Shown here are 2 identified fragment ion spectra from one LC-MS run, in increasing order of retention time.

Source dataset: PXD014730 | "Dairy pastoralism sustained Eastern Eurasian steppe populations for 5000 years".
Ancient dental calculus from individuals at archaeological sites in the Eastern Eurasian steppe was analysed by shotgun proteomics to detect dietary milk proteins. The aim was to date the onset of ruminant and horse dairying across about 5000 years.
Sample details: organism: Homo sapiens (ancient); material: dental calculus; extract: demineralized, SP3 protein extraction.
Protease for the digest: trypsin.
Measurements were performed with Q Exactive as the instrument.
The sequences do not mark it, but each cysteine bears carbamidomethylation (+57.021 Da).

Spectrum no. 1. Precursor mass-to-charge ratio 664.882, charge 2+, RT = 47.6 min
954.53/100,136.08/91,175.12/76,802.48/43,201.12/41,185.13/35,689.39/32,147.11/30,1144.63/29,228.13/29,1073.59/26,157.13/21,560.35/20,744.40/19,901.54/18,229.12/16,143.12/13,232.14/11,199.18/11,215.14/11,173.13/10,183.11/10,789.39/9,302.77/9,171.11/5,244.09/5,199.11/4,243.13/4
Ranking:
  LAAGDVIEGTVKR (near certain, 99%)
Fragment annotation: 157.13 is a2, 173.13 is int(TV-CO), 175.12 is y1, 183.11 is int(TV-H2O), 185.13 is b2, 201.12 is int(TV), 215.14 is int(IE-CO), 243.13 is int(IE), 244.09 is int(AGD), 560.35 is y5, 689.39 is y6, 802.48 is y7, 901.54 is y8, 1073.59 is y10, 1144.63 is y11

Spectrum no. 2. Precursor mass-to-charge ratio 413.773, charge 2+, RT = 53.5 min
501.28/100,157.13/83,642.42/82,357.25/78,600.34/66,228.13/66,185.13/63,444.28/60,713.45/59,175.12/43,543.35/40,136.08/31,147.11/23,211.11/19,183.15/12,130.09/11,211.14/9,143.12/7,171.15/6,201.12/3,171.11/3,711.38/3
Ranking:
  LAVVSPLK (near certain, 98%)
Fragment annotation: 130.09 is y1-NH3, 143.12 is int(AV-CO), 147.11 is y1, 157.13 is a2, 171.11 is int(AV), 183.15 is int(PL-CO), 185.13 is b2, 211.14 is int(PL), 357.25 is y3, 444.28 is y4, 543.35 is y5, 642.42 is y6, 713.45 is y7